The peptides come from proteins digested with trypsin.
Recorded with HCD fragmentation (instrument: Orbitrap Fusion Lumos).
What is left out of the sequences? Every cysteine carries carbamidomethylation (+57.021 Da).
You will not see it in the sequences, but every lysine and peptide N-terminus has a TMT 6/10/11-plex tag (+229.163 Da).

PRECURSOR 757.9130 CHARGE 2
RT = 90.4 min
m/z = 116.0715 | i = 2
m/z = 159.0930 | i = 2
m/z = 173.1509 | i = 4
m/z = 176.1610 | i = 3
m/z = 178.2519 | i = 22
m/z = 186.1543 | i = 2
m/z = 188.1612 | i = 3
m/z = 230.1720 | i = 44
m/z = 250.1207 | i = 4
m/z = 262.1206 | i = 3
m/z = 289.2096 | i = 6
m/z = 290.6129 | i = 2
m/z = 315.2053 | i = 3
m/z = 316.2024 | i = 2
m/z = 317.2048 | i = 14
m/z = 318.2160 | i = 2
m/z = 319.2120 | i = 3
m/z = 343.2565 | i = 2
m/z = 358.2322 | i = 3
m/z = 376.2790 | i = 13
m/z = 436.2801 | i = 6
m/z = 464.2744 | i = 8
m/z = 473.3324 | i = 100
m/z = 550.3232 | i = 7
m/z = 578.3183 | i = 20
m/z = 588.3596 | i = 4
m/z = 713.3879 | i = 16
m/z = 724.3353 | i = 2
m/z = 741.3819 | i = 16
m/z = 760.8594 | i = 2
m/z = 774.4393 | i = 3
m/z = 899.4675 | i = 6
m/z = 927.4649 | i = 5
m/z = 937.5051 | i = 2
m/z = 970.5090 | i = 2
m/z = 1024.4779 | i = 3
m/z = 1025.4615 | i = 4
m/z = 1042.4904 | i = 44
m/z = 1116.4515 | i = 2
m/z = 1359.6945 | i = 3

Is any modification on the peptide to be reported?
No, none to report.

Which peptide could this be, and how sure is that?
  SFNYWDPK 99%

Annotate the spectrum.
imm. W = 159.0930 | intact tag = 230.1720 | internal-FN = 262.1206 | a1 = 289.2096 | b1 = 317.2048 | y1 = 376.2790 | a2 = 436.2801 | b2 = 464.2744 | y2 = 473.3324 | a3 = 550.3232 | b3 = 578.3183 | y3 = 588.3596 | a4 = 713.3879 | b4 = 741.3819 | y4 = 774.4393 | a5 = 899.4675 | b5 = 927.4649 | y5 = 937.5051 | b6-H2O = 1024.4779 | b6-NH3 = 1025.4615 | b6 = 1042.4904

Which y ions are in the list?
y1, y2, y3, y4 and y5.

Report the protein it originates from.
4Fe-4S ferredoxin iron-sulfur binding domain protein (Dhaf_0259, B8G0Q8), residues 169 to 176.